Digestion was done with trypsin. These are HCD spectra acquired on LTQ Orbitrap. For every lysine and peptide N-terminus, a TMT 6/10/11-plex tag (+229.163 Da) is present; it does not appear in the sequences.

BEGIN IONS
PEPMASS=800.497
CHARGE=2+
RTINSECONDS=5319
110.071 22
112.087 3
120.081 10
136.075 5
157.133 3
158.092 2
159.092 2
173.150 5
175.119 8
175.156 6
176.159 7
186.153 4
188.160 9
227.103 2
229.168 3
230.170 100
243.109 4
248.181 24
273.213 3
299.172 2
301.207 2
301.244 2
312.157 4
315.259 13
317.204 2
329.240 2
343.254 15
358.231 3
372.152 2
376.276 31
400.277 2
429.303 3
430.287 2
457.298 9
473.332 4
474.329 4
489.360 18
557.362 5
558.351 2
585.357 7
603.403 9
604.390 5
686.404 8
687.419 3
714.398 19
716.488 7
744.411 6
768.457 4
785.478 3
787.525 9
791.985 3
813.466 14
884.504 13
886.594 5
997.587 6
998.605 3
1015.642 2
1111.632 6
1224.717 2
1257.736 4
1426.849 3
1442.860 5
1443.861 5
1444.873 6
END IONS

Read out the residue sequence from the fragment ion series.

The precursor m/z of 800.497 at charge 2+ translates to a neutral mass of 1598.979 Da.

y ions: C-terminus first, starting mass water plus a proton (19.018):
y1 376.276: +357.258 = K(+229.16)
y2 489.360: +113.084 = L/I
y3 603.403: +114.043 = N
y4 716.488: +113.085 = L/I
y5 787.525: +71.037 = A
y6 886.594: +99.069 = V
y7 1015.642: +129.048 = E
y9 1257.736: +242.094 = perhaps N + Q (order unknown)
From the last y ion up to MH+: 342.25 = L/I with the terminal +229.16

For the b series, read from the N-terminus and start from a proton (1.007):
b1 343.254: +342.247 = L/I with the terminal +229.16
b2 457.298: +114.044 = N
b3 585.357: +128.059 = Q
b4 714.398: +129.041 = E
b5 813.466: +99.068 = V
b6 884.504: +71.038 = A
b7 997.587: +113.083 = L/I
b8 1111.632: +114.045 = N
b9 1224.717: +113.085 = L/I
Whole peptide (MH+, less water) minus the last b ion: 357.26 = K(+229.16)

The spectrum matches LNQEVALNLK, whose calculated mass is 1598.976 Da. Caveat: nothing in these steps tells L from I.

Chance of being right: 99%
Marked peaks: 230.170 -> whole tag; 376.276 -> y1; 714.398 -> b4; 489.360 -> y2; 343.254 -> b1; 813.466 -> b5; 315.259 -> a1; 884.504 -> b6; 457.298 -> b2; 787.525 -> y5; 603.403 -> y3; 686.404 -> a4; 716.488 -> y4; 585.357 -> b3; 1111.632 -> b8; 997.587 -> b7; 557.362 -> a3; 886.594 -> y6; 243.109 -> int(NQ); 1257.736 -> y9; 785.478 -> a5; 791.985 -> p-17^2; 998.605 -> y7-17; 429.303 -> a2; 372.152 -> int(NQE); 1015.642 -> y7; 1224.717 -> b9; 299.172 -> int(ALN)